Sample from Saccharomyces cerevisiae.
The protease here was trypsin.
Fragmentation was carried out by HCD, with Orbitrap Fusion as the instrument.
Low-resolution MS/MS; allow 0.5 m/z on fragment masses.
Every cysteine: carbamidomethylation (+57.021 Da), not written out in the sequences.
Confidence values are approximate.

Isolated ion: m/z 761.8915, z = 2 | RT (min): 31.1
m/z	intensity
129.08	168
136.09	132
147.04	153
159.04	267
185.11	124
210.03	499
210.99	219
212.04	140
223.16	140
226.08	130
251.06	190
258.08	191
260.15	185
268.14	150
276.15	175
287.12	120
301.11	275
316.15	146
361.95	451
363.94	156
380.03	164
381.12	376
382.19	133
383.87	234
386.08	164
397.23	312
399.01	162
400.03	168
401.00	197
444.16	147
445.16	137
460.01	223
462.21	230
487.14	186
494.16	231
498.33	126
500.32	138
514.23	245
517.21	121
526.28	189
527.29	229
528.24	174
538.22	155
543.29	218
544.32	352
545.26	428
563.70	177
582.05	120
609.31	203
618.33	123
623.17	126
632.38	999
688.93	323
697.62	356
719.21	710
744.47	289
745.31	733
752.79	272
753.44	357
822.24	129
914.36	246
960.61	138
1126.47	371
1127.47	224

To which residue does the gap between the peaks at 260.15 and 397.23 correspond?
The residue matching the gap of 137.08 is histidine (H), residue mass 137.06.

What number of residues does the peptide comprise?
Its length is 13 residues.

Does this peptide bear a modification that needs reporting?
No, none to report.

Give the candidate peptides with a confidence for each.
ERHDGGFDLVHIK
How sure: 99%

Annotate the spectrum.
129.08 y1-H2O; 147.04 y1; 258.08 a2; 260.15 y2; 268.14 b2-H2O; 397.23 y3; 538.22 b4; 609.31 y5; 632.38 b11++; 688.93 b12++; 697.62 y12++; 752.79 parent-H2O++; 914.36 b8; 1126.47 b10; 1127.47 b10 iso1

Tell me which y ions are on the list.
y1, y2, y3, y5 and y12.

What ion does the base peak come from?
m/z 632.38: b11++, the first 11 residues (ERHDGGFDLVH), charge 2+.

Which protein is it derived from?
Small ribosomal subunit protein eS4B (RPS4B, P0CX36), residues 199 to 211.